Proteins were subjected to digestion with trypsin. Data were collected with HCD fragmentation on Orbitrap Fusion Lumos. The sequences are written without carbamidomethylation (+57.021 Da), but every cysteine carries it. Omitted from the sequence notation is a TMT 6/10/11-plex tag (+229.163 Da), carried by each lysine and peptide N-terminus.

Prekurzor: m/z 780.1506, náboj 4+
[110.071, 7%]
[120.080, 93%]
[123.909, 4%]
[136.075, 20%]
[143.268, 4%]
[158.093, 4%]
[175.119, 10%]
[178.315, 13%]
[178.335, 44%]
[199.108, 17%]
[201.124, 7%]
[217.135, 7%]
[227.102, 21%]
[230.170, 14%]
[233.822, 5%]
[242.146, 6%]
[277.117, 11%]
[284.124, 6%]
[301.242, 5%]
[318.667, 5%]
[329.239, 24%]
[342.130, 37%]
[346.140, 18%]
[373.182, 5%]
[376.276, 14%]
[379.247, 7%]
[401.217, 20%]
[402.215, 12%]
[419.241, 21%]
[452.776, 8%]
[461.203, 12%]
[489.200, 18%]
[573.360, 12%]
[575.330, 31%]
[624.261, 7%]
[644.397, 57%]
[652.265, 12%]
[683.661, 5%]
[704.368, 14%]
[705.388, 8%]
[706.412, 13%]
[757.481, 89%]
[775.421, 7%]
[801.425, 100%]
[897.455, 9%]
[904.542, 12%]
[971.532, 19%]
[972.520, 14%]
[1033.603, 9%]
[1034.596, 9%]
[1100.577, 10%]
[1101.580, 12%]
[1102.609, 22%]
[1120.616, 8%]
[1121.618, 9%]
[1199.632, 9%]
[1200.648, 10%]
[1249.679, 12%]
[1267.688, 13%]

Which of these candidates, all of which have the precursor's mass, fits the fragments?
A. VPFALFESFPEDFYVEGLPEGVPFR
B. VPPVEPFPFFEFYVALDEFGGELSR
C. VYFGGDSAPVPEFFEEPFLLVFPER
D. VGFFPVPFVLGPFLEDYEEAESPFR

Choice A (VPFALFESFPEDFYVEGLPEGVPFR).

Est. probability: 0.99
Annotation:
mz,ion
120.080,F immonium
136.075,Y immonium
158.093,y1-NH3
175.119,y1
199.108,PE-CO internal
227.102,PE internal
230.170,whole tag
277.117,FE internal
284.124,PEG internal
301.242,a1
329.239,b1
342.130,PED internal
401.217,y7^2+
402.215,y3-NH3
419.241,y3
461.203,ESFP internal
489.200,FPED internal
573.360,b3
575.330,y5
644.397,b4
652.265,PEDFY internal
704.368,y6
757.481,b5
801.425,y7
904.542,b6
971.532,y9
1033.603,b7
1100.577,y10
1101.580,y10 isotope
1102.609,b8-H2O
1120.616,b8
1121.618,b8 isotope
1199.632,y11
1249.679,b9-H2O
1267.688,b9